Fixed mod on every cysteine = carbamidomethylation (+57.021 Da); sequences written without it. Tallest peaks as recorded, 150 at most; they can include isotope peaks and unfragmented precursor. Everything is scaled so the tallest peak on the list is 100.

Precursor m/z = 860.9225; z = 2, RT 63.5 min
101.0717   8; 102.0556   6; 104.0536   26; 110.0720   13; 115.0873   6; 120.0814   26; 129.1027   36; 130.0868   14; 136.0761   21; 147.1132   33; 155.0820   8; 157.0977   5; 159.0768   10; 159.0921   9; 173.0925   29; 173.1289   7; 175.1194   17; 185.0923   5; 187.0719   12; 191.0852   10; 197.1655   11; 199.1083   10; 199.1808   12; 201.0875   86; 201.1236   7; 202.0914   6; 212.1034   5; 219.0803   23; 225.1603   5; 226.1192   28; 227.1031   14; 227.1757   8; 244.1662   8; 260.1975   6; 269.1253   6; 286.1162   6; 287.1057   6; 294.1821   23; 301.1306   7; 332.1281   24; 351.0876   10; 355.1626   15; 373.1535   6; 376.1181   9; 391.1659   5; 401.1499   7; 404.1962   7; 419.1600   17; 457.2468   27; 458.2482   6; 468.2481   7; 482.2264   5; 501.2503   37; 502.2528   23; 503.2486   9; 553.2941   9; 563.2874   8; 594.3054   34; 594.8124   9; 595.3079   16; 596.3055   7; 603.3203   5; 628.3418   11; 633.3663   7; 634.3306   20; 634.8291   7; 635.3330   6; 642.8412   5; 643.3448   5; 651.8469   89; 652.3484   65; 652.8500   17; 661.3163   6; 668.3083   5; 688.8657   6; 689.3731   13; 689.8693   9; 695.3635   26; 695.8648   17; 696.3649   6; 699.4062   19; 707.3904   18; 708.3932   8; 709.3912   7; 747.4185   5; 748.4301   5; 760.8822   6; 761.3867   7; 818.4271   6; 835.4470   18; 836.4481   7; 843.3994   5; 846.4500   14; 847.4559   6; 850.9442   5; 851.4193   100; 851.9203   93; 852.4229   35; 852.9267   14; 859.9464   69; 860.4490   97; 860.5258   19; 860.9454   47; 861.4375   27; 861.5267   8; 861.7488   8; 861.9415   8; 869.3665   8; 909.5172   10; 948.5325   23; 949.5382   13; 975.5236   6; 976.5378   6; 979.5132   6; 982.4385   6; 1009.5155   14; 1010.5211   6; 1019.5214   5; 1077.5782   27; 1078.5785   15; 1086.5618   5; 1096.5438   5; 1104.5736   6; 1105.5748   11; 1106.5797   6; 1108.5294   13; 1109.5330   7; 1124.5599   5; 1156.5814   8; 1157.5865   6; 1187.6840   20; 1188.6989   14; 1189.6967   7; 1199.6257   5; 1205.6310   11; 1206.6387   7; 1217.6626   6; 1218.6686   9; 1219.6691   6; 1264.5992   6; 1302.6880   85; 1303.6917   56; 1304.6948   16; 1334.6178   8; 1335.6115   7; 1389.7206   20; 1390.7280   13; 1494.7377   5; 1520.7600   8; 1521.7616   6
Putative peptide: AEMSPQELQLHYFK, probability 0.99
Modifications: none
Calculated monoisotopic mass: 1719.8290 Da
Precursor mass error: +0.8 ppm
Matched intensity: 50%
Source protein: Multiple coagulation factor deficiency protein 2 (MCFD2, Q8NI22)
Taxon: Homo sapiens
Order not shown by the fragments: A1-E2
Peak labels:
101.0717 Q immonium
102.0556 E immonium
104.0536 M immonium
110.0720 H immonium
120.0814 F immonium
129.1027 y1-H2O
130.0868 y1-NH3
136.0761 Y immonium
147.1132 y1
157.0977 internal SP-CO
173.0925 a2
185.0923 internal SP
191.0852 internal MS-CO
201.0875 b2
202.0914 b2 isotope
219.0803 internal MS
226.1192 internal PQ
294.1821 y2
301.1306 internal HY
332.1281 b3
355.1626 internal PQE
391.1659 a4
401.1499 b4-H2O
419.1600 b4
457.2468 y3
458.2482 y3 isotope
468.2481 internal PQEL
594.3054 y4
595.3079 y4 isotope
596.3055 internal PQELQ
603.3203 y9++
642.8412 y10-H2O++
643.3448 y10-H2O++ isotope
651.8469 y10++
652.3484 y10++ isotope
652.8500 y10++ 2nd isotope
695.3635 y11++
695.8648 y11++ isotope
696.3649 y11++ 2nd isotope
707.3904 y5
708.3932 y5 isotope
709.3912 internal PQELQL
760.8822 y12++
761.3867 y12++ isotope
818.4271 y6-NH3
835.4470 y6
836.4481 y6 isotope
869.3665 b8-NH3
948.5325 y7
949.5382 y7 isotope
1077.5782 y8
1078.5785 y8 isotope
1205.6310 y9
1206.6387 y9 isotope
1264.5992 b11
1302.6880 y10
1303.6917 y10 isotope
1304.6948 y10 2nd isotope
1389.7206 y11
1390.7280 y11 isotope
1520.7600 y12
1521.7616 y12 isotope

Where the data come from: The material is from Homo sapiens. Sample details: material: bladder tissue; method: LC-MS/MS, Q Exactive HF. Ions fragmented via HCD.